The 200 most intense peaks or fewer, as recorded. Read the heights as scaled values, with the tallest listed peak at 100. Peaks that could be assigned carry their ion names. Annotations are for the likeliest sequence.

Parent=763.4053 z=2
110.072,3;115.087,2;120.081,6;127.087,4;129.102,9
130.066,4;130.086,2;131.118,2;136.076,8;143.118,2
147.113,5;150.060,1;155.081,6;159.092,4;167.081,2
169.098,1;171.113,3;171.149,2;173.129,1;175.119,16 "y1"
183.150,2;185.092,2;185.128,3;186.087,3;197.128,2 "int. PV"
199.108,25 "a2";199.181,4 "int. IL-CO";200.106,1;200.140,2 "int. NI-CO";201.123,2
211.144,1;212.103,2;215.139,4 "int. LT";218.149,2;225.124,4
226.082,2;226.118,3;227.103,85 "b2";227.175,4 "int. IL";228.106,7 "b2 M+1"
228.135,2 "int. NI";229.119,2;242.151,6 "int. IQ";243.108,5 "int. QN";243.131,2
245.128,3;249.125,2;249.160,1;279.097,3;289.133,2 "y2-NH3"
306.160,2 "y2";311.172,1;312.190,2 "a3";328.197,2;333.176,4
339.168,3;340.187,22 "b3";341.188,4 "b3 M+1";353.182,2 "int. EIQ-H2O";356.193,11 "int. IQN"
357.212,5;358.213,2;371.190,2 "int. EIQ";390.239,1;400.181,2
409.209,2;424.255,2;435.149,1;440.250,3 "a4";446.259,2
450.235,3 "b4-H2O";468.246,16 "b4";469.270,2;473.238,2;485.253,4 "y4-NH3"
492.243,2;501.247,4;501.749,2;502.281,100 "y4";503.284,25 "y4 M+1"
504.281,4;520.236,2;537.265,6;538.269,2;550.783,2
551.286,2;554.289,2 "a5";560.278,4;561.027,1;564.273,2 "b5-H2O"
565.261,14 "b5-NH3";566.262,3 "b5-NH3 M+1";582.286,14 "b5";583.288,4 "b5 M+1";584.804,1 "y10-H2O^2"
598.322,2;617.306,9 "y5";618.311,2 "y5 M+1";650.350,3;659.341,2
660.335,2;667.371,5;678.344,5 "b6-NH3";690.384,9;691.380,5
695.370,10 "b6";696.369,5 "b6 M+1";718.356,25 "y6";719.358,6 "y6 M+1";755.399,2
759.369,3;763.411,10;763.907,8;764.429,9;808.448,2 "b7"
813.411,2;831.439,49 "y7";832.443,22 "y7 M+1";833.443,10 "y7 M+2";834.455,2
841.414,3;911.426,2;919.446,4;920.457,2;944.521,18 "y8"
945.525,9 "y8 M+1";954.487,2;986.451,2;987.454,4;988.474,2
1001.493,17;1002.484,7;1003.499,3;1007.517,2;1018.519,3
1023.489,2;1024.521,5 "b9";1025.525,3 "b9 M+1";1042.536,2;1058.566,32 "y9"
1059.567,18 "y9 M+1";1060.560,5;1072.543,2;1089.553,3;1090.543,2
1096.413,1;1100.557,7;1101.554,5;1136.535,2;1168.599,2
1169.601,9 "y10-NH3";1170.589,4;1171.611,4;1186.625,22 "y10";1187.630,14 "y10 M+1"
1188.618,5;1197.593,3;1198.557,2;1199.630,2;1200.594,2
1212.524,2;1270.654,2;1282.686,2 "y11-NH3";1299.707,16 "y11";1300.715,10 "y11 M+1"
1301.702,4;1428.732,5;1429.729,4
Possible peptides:
1. PEIQNILTDPVMR, probability 99%
Modified residues: none
Monoisotopic mass: 1524.7970 Da
Share of listed intensity explained: 66%
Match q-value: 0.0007
Termini: one end was not made by the enzyme
Residues whose order the peaks leave open: P1-E2, P10-V11

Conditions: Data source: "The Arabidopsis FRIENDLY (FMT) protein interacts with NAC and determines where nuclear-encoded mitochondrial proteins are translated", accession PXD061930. Derived from Arabidopsis thaliana. Recorded for this sample: material: seedlings; time: 8 days growth, 6 h biotin labelling; medium: liquid medium; extract: streptavidin-purified biotinylated proteins, on-bead trypsin digest. The digesting enzyme was trypsin. Mass spectrometer used: Q Exactive Plus.